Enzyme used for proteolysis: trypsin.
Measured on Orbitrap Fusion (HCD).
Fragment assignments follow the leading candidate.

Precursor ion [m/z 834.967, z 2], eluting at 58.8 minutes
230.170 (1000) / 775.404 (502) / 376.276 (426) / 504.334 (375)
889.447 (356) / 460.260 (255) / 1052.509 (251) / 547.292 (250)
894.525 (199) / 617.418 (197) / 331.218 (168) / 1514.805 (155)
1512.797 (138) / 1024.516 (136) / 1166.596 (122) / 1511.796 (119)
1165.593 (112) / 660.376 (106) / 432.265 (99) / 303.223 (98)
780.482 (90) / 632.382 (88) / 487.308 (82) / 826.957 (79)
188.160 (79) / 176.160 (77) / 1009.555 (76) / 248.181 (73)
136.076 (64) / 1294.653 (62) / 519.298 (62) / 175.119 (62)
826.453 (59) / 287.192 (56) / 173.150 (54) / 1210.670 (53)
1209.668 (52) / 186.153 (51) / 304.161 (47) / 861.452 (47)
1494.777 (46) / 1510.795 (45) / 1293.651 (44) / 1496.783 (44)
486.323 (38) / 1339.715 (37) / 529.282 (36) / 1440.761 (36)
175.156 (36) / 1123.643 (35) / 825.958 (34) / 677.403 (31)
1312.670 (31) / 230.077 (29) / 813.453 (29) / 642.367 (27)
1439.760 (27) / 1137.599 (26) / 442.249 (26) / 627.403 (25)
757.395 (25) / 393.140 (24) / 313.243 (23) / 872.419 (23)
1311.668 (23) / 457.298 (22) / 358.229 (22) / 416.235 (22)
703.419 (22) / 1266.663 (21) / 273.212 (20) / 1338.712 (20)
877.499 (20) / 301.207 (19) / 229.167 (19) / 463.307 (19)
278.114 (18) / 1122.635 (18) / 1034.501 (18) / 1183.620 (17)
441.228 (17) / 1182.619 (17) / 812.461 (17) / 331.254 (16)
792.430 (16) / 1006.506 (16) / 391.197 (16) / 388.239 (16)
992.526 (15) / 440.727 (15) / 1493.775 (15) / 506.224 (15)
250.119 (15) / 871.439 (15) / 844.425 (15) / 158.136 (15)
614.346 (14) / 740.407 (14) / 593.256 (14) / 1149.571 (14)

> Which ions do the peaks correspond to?
imm. Y 136.076
internal DN 230.077
whole tag 230.170
internal NY-CO 250.119
internal NY 278.114
a1 303.223
b1 331.218
y1 376.276
internal NYI 391.197
internal DNY 393.140
a2 432.265
b2-H2O 442.249
b2 460.260
y2-H2O 486.323
y2-NH3 487.308
y2 504.334
internal LDNY 506.224
a3 519.298
b3-H2O 529.282
b3 547.292
y3 617.418
a4 632.382
b4-H2O 642.367
b4 660.376
b5-H2O 757.395
b5 775.404
y4 780.482
parent-H2O++ 825.958
parent-NH3++ 826.453
parent-NH3++ isotope 826.957
a6 861.452
b6-H2O 871.439
b6-NH3 872.419
y5-NH3 877.499
b6 889.447
y5 894.525
y6-NH3 992.526
y6 1009.555
a7 1024.516
b7-H2O 1034.501
b7 1052.509
y7 1122.635
a8 1137.599
b8 1165.593
b8 isotope 1166.596
y8 1209.668
y8 isotope 1210.670
b9 1293.651
b9 isotope 1294.653
y9 1338.712

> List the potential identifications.
(+229.16)-TESLDNYIQK(+229.16)
Confidence: 99%

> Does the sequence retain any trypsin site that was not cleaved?
It has none.